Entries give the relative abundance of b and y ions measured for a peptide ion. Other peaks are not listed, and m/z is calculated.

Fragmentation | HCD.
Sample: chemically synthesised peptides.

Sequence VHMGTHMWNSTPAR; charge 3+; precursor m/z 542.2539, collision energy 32
175.119=32 [y1],
237.135=96 [b2],
332.155=31 [b6²⁺],
343.209=37 [y3],
368.175=15 [b3],
397.675=9 [b7²⁺],
425.197=3 [b4],
444.257=16 [y4],
481.729=4 [y8²⁺],
490.715=4 [b8²⁺],
526.244=7 [b5],
531.289=59 [y5],
547.737=10 [b9²⁺],
550.259=28 [y9²⁺],
600.783=8 [y10²⁺],
629.293=27 [y11²⁺],
645.331=96 [y6],
663.303=22 [b6],
694.814=79 [y12²⁺],
763.343=12 [y13²⁺],
794.344=18 [b7],
831.411=100 [y7],
962.451=33 [y8],
1099.510=4 [y9]

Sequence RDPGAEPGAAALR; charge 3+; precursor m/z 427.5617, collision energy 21
249.127=2 [b5²⁺],
272.135=2 [b2],
288.203=1 [y2],
313.648=3 [b6²⁺],
328.198=100 [y7²⁺],
359.240=5 [y3],
390.685=2 [b8²⁺],
426.210=14 [b4],
430.277=11 [y4],
497.247=27 [b5],
501.314=6 [y5],
558.336=17 [y6],
626.289=60 [b6],
655.389=34 [y7],
780.363=3 [b8]

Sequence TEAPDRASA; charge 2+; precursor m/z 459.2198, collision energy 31
177.087=1 [y2],
231.098=69 [b2],
302.135=7 [b3],
308.656=28 [y6²⁺],
344.175=3 [y7²⁺],
404.225=12 [y4],
519.252=9 [y5],
616.305=100 [y6],
670.315=4 [b6],
687.342=95 [y7],
816.385=7 [y8]

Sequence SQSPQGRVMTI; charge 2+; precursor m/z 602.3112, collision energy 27
132.102=8 [y1],
216.098=73 [b2],
233.150=34 [y2],
303.130=41 [b3],
364.190=7 [y3],
420.720=7 [b8²⁺],
451.250=60 [y8²⁺],
463.258=2 [y4],
494.766=30 [y9²⁺],
536.764=17 [b10²⁺],
585.263=6 [b6],
676.381=16 [y6],
741.364=5 [b7],
804.440=8 [y7],
840.432=15 [b8],
901.492=100 [y8],
971.473=41 [b9],
988.524=91 [y9],
1072.520=6 [b10]

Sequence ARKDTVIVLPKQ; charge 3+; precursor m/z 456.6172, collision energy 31
147.076=12 [y1],
236.137=2 [b4²⁺],
243.158=2 [y4²⁺],
275.171=12 [y2],
286.661=2 [b5²⁺],
292.692=2 [y5²⁺],
336.195=9 [b6²⁺],
349.234=2 [y6²⁺],
356.240=3 [b3],
372.224=100 [y3],
392.737=11 [b7²⁺],
398.768=2 [y7²⁺],
442.272=6 [b8²⁺],
471.267=9 [b4],
485.308=35 [y4],
498.814=2 [b9²⁺],
572.315=13 [b5],
584.377=25 [y5],
671.383=26 [b6],
697.461=12 [y6],
784.468=11 [b7],
883.536=6 [b8],
897.577=2 [y8],
996.620=5 [b9]

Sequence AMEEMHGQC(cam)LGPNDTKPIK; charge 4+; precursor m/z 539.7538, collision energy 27
147.113=5 [y1],
203.085=25 [b2],
293.700=5 [y5²⁺],
332.127=2 [b3],
357.250=10 [y3],
456.761=27 [y8²⁺],
485.272=23 [y9²⁺],
485.345=2 [y4],
537.694=1 [b9²⁺],
541.814=6 [y10²⁺],
565.948=10 [y15³⁺],
586.392=5 [y5],
608.963=14 [y16³⁺],
621.829=6 [y11²⁺],
651.977=100 [y17³⁺],
695.657=22 [y18³⁺],
701.419=4 [y6],
714.369=9 [y13²⁺],
782.899=6 [y14²⁺],
815.462=4 [y7],
848.419=4 [y15²⁺],
912.515=15 [y8],
912.940=2 [y16²⁺],
914.349=1 [b8],
969.536=19 [y9],
977.461=1 [y17²⁺]

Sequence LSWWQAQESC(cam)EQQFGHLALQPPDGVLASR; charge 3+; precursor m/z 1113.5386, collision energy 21
387.203=3 [b3],
456.251=28 [y9²⁺],
573.282=14 [b4],
602.362=11 [y6],
701.341=17 [b5],
765.923=6 [y15²⁺],
772.378=11 [b6],
839.457=8 [y16²⁺],
900.436=8 [b7],
911.495=100 [y9],
967.516=3 [y18²⁺],
1029.479=11 [b8],
1039.553=17 [y10],
1093.989=11 [b18²⁺],
1112.052=8 [y20²⁺],
1116.511=3 [b9],
1150.531=14 [b19²⁺],
1152.637=8 [y11],
1155.568=28 [y21²⁺],
1214.561=39 [b20²⁺],
1220.090=25 [y22²⁺],
1223.674=3 [y12],
1284.119=25 [y23²⁺],
1319.638=44 [y24²⁺],
1383.667=17 [y25²⁺],
1476.707=8 [y26²⁺]

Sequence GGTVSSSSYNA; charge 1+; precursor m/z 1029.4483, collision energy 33
204.098=89 [y2],
216.098=100 [b3],
315.166=85 [b4],
367.161=77 [y3],
402.198=86 [b5],
454.193=55 [y4],
489.230=48 [b6],
541.225=45 [y5],
576.262=17 [b7],
628.257=20 [y6],
663.294=23 [b8],
715.289=24 [y7],
826.358=13 [b9],
940.401=11 [b10]

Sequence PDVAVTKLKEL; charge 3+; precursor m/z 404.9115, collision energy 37
132.102=21 [y1],
213.087=100 [b2],
261.145=3 [y2],
312.155=78 [b3],
356.205=3 [b7²⁺],
366.237=2 [y6²⁺],
383.193=55 [b4],
389.239=34 [y3],
451.289=3 [y8²⁺],
482.261=5 [b5],
502.324=14 [y4],
630.419=14 [y5],
731.466=15 [y6],
830.535=4 [y7],
901.572=6 [y8]

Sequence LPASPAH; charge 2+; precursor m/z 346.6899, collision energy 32
156.077=100 [y1],
211.144=5 [b2],
227.114=17 [y2],
290.148=61 [y6²⁺],
324.167=70 [y3],
411.199=39 [y4],
482.236=45 [y5],
579.289=12 [y6]

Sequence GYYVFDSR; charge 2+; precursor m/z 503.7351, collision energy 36
175.119=13 [y1],
221.092=16 [b2],
262.151=100 [y2],
377.178=8 [y3],
384.155=8 [b3],
524.246=51 [y4],
623.315=46 [y5],
786.378=41 [y6]

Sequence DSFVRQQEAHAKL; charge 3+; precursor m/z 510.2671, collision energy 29
132.102=9 [y1],
203.066=29 [b2],
234.650=5 [y4²⁺],
260.197=14 [y2],
270.169=8 [y5²⁺],
331.234=12 [y3],
334.690=1 [y6²⁺],
350.135=7 [b3],
431.214=3 [b7²⁺],
449.203=3 [b4],
468.293=13 [y4],
495.736=5 [b8²⁺],
539.330=14 [y5],
540.799=34 [y9²⁺],
590.333=76 [y10²⁺],
599.784=8 [b10²⁺],
605.304=4 [b5],
635.302=5 [b11²⁺],
663.867=100 [y11²⁺],
668.373=7 [y6],
699.350=16 [b12²⁺],
707.383=12 [y12²⁺],
733.363=4 [b6],
796.431=1 [y7],
861.421=3 [b7],
990.464=3 [b8],
1061.501=3 [b9]